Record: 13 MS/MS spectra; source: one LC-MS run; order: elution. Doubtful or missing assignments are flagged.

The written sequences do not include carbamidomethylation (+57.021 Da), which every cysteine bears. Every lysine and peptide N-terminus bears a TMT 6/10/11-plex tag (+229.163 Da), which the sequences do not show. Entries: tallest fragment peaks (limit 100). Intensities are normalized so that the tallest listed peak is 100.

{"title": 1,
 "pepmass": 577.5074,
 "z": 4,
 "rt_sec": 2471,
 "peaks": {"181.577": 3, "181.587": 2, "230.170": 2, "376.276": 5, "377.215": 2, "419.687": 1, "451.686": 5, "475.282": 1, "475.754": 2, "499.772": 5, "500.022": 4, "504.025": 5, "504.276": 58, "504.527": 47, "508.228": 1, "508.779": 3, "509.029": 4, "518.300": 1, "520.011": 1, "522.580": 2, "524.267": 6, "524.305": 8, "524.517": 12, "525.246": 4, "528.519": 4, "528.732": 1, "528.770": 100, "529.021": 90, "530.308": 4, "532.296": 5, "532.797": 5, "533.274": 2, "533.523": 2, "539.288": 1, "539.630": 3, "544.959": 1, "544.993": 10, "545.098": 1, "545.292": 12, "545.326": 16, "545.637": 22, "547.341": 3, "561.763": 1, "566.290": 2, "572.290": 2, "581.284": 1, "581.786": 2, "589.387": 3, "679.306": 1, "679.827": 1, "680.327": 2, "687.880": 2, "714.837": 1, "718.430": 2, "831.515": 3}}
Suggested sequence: YEKS(ph)DNT(ph)S(ph)HGNK
Posterior probability: 55%
Fragment ions:
tag ion	230.170
y1	376.276
y5-H3PO4(2+)	377.215
y3-NH3	530.308
b5-H3PO4(2+)	532.296
b5-H3PO4(2+) iso1	532.797
y3	547.341
b5(2+)	581.284
b7-H3PO4(2+)	679.827

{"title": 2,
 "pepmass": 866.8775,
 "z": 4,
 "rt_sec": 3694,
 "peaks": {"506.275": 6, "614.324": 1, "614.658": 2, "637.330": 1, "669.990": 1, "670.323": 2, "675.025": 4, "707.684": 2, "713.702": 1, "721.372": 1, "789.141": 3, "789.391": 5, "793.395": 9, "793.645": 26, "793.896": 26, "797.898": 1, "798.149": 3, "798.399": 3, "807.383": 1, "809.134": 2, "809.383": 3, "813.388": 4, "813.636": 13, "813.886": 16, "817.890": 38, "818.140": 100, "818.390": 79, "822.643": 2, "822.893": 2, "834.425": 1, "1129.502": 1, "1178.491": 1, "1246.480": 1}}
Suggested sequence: S(ph)TAYSENS(ph)DIS(ph)NNKEDYNSDRK
Posterior probability: 20%
Other candidates: STAYS(ph)ENS(ph)DIS(ph)NNKEDYNSDRK (20%); ST(ph)AYSENS(ph)DIS(ph)NNKEDYNSDRK (10%)
Fragment ions for the first candidate:
y6(2+)	506.275
y11(3+)	614.324
y11(3+) iso1	614.658
y12(3+)	669.990
y12(3+) iso1	670.323
y13(3+)	707.684
b5-H3PO4	721.372
b16-H3PO4(2+)	1178.491
b9-H3PO4	1246.480

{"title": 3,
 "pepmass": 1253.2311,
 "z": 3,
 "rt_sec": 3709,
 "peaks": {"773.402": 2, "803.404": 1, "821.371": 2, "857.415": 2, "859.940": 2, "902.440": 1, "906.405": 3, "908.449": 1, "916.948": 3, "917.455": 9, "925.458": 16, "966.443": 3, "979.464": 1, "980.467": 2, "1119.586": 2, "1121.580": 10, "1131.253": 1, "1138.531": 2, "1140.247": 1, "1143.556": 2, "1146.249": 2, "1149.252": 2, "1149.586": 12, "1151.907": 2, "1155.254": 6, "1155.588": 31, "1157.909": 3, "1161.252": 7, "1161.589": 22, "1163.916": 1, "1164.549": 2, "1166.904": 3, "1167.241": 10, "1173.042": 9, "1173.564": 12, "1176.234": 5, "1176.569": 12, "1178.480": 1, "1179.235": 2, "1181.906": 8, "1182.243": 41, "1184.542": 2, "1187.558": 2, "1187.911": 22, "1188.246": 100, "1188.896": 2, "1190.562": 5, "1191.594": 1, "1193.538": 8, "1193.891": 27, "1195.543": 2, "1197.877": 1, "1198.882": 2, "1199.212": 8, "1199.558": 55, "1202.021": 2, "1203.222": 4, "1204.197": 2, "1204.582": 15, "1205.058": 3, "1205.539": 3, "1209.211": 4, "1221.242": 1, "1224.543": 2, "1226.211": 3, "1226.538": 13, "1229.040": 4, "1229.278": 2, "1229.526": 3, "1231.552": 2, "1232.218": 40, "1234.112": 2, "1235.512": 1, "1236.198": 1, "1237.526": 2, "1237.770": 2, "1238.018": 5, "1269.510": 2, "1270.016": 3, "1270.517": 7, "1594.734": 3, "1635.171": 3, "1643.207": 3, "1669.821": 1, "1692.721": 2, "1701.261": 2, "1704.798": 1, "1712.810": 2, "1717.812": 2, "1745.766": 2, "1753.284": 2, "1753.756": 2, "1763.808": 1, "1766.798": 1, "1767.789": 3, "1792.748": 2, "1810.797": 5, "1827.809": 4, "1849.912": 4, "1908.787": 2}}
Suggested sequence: no peptide assigned

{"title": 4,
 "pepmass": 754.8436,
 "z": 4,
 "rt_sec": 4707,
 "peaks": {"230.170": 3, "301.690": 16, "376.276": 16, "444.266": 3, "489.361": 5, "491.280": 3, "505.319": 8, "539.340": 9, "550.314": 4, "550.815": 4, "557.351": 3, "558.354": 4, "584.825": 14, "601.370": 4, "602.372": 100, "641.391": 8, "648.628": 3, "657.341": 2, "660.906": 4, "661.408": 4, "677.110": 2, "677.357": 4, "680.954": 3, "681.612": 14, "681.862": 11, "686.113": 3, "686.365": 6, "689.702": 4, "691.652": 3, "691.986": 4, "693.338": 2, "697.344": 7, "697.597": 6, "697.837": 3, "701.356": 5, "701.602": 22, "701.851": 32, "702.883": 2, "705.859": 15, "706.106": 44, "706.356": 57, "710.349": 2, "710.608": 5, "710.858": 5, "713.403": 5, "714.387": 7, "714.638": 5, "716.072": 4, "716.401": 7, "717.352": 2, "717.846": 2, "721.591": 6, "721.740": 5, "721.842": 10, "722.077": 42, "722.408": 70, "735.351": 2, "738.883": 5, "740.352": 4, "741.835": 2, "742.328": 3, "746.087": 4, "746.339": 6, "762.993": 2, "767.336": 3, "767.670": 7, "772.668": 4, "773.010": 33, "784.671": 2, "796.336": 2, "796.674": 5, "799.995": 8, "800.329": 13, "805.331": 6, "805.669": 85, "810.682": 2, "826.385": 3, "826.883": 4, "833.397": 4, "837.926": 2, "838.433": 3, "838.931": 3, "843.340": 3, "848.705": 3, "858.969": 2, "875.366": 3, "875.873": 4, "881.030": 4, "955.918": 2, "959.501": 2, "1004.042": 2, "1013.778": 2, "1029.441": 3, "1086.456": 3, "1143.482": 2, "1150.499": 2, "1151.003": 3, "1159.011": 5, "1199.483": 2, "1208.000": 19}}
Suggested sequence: NS(ph)LKS(ph)RES(ph)YFM(ox)NNEPEK
Posterior probability: 85%
Other candidates: NS(ph)LKS(ph)RESY(ph)FM(ox)NNEPEK (10%)
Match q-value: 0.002; Protein's organism: Plasmodium falciparum
Fragment ions for the first candidate:
tag ion	230.170
y3(2+)	301.690
y1	376.276
b4(2+)	491.280
y2	505.319
y3	602.372
y4-H2O	713.403
y4-NH3	714.387
b7(2+)	717.352
b14(3+)	805.669
b9-H3PO4(2+)	833.397
b16(3+)	881.030
b10(2+)	955.918
y6	959.501
b11(2+)	1029.441
b12(2+)	1086.456
b13(2+)	1143.482
b14-H3PO4(2+)	1159.011
b14-NH3(2+)	1199.483
b14(2+)	1208.000

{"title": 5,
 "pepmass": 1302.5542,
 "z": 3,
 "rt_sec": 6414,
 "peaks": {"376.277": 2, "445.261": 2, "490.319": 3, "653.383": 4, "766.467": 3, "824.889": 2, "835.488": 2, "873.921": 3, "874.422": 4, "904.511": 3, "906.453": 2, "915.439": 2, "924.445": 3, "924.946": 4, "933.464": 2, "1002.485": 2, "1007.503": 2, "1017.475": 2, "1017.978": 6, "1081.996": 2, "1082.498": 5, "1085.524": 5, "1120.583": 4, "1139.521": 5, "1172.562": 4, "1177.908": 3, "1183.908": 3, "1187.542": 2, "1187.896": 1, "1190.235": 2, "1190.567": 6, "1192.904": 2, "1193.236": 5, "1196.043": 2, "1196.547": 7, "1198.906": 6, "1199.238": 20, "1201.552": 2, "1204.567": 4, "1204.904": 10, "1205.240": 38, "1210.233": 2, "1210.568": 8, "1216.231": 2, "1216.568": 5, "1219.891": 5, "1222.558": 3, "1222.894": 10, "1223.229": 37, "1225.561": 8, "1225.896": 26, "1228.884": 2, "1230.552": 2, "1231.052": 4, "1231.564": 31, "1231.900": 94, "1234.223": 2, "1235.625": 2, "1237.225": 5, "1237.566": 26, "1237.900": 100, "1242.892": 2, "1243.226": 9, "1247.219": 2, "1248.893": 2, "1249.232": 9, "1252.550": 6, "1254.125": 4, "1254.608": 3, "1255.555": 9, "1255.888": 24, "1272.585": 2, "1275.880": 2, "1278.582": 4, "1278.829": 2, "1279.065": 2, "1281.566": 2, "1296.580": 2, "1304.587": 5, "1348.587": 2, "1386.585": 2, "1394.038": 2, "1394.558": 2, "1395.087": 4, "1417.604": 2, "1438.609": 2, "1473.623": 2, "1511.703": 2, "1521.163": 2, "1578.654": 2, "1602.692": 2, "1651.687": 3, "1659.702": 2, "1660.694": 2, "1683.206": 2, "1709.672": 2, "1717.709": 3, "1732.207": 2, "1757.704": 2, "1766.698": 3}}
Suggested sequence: NTPSNYTLNM(ox)EHVTGEENNS(ph)FTS(ph)S(ph)LYNK
Posterior probability: 80%
Other candidates: NTPSNYTLNM(ox)EHVTGEENNS(ph)FT(ph)SS(ph)LYNK (5%)
Protein's organism: Plasmodium falciparum
Fragment ions for the first candidate:
y1	376.277
b2	445.261
y2	490.319
y3	653.383
y4	766.467
y5-H3PO4	835.488
b13(2+)	873.921
b13(2+) iso1	874.422
b6	906.453
b14(2+)	924.445
b14(2+) iso1	924.946
y5	933.464
y6-H3PO4	1002.485
b7	1007.503
b16(2+)	1017.475
b17(2+)	1081.996
b17(2+) iso1	1082.498
b8	1120.583
b19(2+)	1196.043
b20-H3PO4(2+)	1230.552
b20-H3PO4(2+) iso1	1231.052
y8	1348.587
b22-NH3(2+)	1395.087
y9-H3PO4	1417.604

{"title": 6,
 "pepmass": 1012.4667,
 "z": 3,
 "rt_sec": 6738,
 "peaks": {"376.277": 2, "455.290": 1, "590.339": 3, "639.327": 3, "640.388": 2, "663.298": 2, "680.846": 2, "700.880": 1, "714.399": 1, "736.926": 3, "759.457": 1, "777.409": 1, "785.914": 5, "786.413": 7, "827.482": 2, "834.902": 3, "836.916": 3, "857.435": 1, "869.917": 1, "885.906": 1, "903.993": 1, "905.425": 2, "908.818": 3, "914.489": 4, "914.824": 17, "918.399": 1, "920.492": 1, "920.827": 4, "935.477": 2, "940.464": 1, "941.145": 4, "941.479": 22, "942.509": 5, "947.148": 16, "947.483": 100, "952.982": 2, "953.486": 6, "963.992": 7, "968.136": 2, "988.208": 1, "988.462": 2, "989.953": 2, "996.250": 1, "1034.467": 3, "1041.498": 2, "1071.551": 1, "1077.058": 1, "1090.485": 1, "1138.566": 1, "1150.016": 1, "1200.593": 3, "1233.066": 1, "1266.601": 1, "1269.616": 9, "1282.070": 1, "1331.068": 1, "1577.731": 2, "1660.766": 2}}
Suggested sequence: NIQEIDEES(ph)PLT(ph)S(ph)NSLRTYK
Posterior probability: 60%
Other candidates: NIQEIDEES(ph)PLT(ph)SNS(ph)LRTYK (35%)
Protein's organism: Plasmodium falciparum
Fragment ions for the first candidate:
y1	376.277
y5(2+)	455.290
y8-H3PO4(2+)	590.339
y8(2+)	639.327
y3	640.388
y9-H3PO4(2+)	680.846
b4	714.399
y11-H3PO4(2+)	785.914
y11-H3PO4(2+) iso1	786.413
b5	827.482
y11(2+)	834.902
y12(2+)	918.399
b6	942.509
b7	1071.551
b8	1200.593
b9-H3PO4	1269.616
b11	1577.731
b12-H3PO4	1660.766

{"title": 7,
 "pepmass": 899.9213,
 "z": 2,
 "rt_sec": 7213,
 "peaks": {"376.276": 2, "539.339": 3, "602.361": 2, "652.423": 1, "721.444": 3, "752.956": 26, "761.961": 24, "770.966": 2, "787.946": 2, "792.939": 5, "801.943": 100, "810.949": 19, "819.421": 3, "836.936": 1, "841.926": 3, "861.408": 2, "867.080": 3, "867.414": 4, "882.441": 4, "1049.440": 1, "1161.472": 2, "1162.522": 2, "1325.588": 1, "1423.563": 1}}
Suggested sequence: RFS(ph)S(ph)IS(ph)IYK
Posterior probability: 85%
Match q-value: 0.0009; Protein's organism: Plasmodium falciparum
Fragment ions:
y1	376.276
y2	539.339
b3-H3PO4	602.361
y3	652.423
y4-H3PO4	721.444
y4	819.421
b5-H3PO4	882.441
b6-H3PO4	1049.440
b7-H3PO4	1162.522
b8-H3PO4	1325.588
b8	1423.563

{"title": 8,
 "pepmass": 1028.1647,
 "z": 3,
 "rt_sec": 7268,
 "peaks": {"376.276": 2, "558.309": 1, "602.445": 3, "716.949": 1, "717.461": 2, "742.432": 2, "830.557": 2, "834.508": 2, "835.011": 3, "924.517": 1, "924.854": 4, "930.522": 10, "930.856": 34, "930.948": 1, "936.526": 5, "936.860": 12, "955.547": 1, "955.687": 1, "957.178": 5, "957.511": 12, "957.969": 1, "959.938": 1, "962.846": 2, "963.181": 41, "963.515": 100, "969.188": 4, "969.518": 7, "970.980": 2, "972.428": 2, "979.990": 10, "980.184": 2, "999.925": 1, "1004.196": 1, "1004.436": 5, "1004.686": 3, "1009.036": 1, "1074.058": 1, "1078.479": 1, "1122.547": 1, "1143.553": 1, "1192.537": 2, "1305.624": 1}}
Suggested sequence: EAGAALS(ph)S(ph)GS(ph)DHVKEDIDILK
Posterior probability: 85%
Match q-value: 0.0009; Protein's organism: Plasmodium falciparum
Fragment ions:
y1	376.276
b4	558.309
y3	602.445
b6	742.432
y5	830.557
y10(2+)	834.508
y10(2+) iso1	835.011

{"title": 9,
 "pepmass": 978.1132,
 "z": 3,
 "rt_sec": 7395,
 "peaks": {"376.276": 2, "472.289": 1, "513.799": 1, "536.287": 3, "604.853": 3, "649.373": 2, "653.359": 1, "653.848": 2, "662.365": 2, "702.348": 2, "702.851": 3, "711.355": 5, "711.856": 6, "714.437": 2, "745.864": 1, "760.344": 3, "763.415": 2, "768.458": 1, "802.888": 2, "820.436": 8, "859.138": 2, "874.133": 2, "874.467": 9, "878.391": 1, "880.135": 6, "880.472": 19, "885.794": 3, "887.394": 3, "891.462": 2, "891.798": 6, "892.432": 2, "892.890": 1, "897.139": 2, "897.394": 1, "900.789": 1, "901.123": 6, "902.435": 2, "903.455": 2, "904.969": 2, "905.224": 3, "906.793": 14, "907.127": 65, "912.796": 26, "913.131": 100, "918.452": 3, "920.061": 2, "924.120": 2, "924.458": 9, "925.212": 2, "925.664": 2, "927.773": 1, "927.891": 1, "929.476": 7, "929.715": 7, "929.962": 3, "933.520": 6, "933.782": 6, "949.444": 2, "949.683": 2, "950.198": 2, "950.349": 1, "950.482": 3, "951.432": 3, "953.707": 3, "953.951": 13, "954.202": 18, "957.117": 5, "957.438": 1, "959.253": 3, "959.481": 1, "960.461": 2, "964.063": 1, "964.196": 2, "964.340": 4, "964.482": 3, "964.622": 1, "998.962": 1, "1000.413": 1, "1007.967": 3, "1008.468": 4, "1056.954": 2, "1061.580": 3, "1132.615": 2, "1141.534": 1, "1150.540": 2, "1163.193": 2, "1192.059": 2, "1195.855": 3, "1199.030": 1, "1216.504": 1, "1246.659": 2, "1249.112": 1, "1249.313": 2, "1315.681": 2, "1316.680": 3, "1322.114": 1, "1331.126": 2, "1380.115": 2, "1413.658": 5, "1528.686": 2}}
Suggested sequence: NVGTLSRS(ph)S(ph)IDS(ph)NAQLGNITM(ox)LR
Posterior probability: 40%
Other candidates: NVGTLS(ph)RSS(ph)IDS(ph)NAQLGNITM(ox)LR (30%); NVGTLS(ph)RS(ph)SIDS(ph)NAQLGNITM(ox)LR (15%)
Protein's organism: Plasmodium falciparum
Fragment ions for the first candidate:
y4-CH4SO	472.289
b8-H3PO4(2+)	513.799
y4	536.287
y5	649.373
b10-H3PO4(2+)	653.848
b11-H3PO4(2+)	711.355
b11-H3PO4(2+) iso1	711.856
b5	714.437
b11(2+)	760.344
y6	763.415
y7	820.436
b14-H3PO4(2+)	887.394
y8	933.520
b15-H3PO4(2+)	951.432
b15(2+)	1000.413
b16-H3PO4(2+)	1007.967
b16-H3PO4(2+) iso1	1008.468
b16(2+)	1056.954
y9	1061.580
y10	1132.615
b19(2+)	1199.030
y11	1246.659
y12-H3PO4	1315.681
y12-H3PO4 iso1	1316.680
y12	1413.658
y13	1528.686

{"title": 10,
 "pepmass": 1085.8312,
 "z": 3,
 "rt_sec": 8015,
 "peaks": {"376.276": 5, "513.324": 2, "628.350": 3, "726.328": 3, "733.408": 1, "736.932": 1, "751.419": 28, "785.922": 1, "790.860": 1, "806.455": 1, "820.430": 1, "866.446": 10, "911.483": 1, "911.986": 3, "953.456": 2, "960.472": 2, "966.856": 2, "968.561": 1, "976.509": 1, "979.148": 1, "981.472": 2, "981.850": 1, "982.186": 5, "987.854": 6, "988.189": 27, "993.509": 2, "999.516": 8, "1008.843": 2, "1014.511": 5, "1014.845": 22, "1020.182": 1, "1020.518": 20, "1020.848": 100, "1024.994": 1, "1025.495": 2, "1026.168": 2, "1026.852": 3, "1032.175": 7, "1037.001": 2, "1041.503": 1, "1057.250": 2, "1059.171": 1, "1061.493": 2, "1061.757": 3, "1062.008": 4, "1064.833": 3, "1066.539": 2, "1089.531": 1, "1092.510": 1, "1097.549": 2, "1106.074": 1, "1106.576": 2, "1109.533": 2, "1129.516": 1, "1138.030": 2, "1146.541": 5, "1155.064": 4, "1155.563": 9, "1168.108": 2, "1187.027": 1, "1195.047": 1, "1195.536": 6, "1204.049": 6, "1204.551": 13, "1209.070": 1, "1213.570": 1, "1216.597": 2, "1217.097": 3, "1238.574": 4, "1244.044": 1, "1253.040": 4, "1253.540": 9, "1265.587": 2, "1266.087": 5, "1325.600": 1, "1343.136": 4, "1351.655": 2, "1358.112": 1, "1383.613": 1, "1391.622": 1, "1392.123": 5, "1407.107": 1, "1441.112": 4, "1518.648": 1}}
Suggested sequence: TLS(ph)DNLLM(ox)KS(ph)S(ph)IEQDDPYDK
Posterior probability: 75%
Other candidates: T(ph)LSDNLLM(ox)KS(ph)S(ph)IEQDDPYDK (20%)
Protein's organism: Plasmodium falciparum
Fragment ions for the first candidate:
y1	376.276
b3-H3PO4	513.324
b4-H3PO4	628.350
b4	726.328
y4-H2O	733.408
b9-H3PO4(2+)	736.932
y4	751.419
b9(2+)	785.922
b10-H3PO4(2+)	820.430
y5	866.446
b6	953.456
b12-H3PO4(2+)	960.472
b7-H3PO4	968.561
y6	981.472
b13-H3PO4(2+)	1024.994
b13-H3PO4(2+) iso1	1025.495
b7	1066.539
y7-NH3	1092.510
y7	1109.533
b15-H3PO4(2+)	1146.541
b15(2+)	1195.536
b16-H3PO4(2+)	1204.049
b16-H3PO4(2+) iso1	1204.551
b8	1213.570
y16-H3PO4(2+)	1216.597
y16-H3PO4(2+) iso1	1217.097
y8	1238.574
b16-H2O(2+)	1244.044
b16(2+)	1253.040
b16(2+) iso1	1253.540
y16(2+)	1265.587
y16(2+) iso1	1266.087
y9	1351.655
b19-H3PO4(2+)	1391.622
y10	1518.648

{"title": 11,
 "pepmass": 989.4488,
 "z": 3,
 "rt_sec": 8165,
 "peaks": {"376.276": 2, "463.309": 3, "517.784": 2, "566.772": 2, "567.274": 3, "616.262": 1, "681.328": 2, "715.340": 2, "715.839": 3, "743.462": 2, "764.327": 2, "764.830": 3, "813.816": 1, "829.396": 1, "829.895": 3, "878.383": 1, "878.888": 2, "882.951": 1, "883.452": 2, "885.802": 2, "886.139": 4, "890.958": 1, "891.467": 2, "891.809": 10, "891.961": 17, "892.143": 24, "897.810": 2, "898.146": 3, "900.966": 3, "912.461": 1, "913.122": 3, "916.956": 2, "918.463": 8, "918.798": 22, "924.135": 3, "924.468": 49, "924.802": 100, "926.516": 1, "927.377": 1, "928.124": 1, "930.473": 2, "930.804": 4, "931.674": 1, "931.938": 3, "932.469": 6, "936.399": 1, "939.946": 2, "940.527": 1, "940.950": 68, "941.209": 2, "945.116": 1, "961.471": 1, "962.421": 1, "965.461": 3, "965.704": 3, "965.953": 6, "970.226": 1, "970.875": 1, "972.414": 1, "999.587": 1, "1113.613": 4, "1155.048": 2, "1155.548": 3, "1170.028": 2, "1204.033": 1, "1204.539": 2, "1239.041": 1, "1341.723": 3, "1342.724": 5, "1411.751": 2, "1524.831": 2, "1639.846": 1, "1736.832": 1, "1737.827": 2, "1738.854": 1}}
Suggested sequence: NINLSNIDLDS(ph)IDNS(ph)RYS(ph)SK
Posterior probability: 45%
Other candidates: NINLSNIDLDS(ph)IDNS(ph)RY(ph)SSK (5%)
Fragment ions for the first candidate:
y1	376.276
y2	463.309
y7-H3PO4(2+)	566.772
y7-H3PO4(2+) iso1	567.274
y10-H3PO4(2+)	764.327
y10-H3PO4(2+) iso1	764.830
y12-H3PO4(2+)	878.383
y12(2+)	927.377
b8	1113.613
b10	1341.723
b10 iso1	1342.724
b13	1736.832
b13 iso1	1737.827

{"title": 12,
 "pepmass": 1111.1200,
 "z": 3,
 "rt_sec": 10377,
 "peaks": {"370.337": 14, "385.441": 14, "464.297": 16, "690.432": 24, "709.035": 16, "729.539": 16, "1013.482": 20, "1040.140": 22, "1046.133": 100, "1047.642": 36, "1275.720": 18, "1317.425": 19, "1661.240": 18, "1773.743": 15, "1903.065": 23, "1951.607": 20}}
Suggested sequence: DNS(ph)HT(ph)YTS(ph)S(ph)GDDNLNNPFISLNK
Posterior probability: 15%
Other candidates: DNS(ph)HTYT(ph)S(ph)S(ph)GDDNLNNPFISLNK (10%); DNSHT(ph)YT(ph)S(ph)S(ph)GDDNLNNPFISLNK (5%); DNS(ph)HT(ph)YT(ph)SS(ph)GDDNLNNPFISLNK (5%)
Fragment ions for the first candidate:
y4	690.432
y16-H3PO4(2+)	1013.482
y7	1047.642
y9	1275.720

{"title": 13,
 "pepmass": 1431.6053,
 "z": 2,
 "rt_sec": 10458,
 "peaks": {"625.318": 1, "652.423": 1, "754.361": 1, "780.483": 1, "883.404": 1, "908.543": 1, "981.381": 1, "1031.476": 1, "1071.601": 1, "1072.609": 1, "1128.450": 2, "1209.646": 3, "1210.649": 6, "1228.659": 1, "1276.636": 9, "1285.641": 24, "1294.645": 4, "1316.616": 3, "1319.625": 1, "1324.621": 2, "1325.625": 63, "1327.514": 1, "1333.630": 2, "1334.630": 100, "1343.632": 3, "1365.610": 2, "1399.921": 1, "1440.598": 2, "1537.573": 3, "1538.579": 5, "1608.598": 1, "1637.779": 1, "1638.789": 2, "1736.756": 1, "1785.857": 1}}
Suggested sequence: YYS(ph)EEFS(ph)EISS(ph)YQQYLK
Posterior probability: 55%
Other candidates: YYS(ph)EEFS(ph)EIS(ph)SYQQYLK (35%); YYS(ph)EEFSEIS(ph)S(ph)YQQYLK (5%)
Protein's organism: Plasmodium falciparum
Fragment ions for the first candidate:
b3-H3PO4	625.318
y3	652.423
b4-H3PO4	754.361
y4	780.483
b5-H3PO4	883.404
y5	908.543
b5	981.381
y6	1071.601
y6 iso1	1072.609
b6	1128.450
y8	1325.625
b9	1537.573
b9 iso1	1538.579

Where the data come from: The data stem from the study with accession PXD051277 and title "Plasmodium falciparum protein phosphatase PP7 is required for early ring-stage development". The sample comes from Plasmodium falciparum 3D7. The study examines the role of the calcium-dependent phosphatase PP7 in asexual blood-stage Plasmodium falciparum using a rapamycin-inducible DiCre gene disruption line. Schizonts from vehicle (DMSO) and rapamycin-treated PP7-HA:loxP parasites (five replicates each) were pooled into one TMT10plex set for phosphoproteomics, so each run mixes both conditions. Proteins were proteolysed with trypsin. Run on Orbitrap Eclipse, fragmented with CID.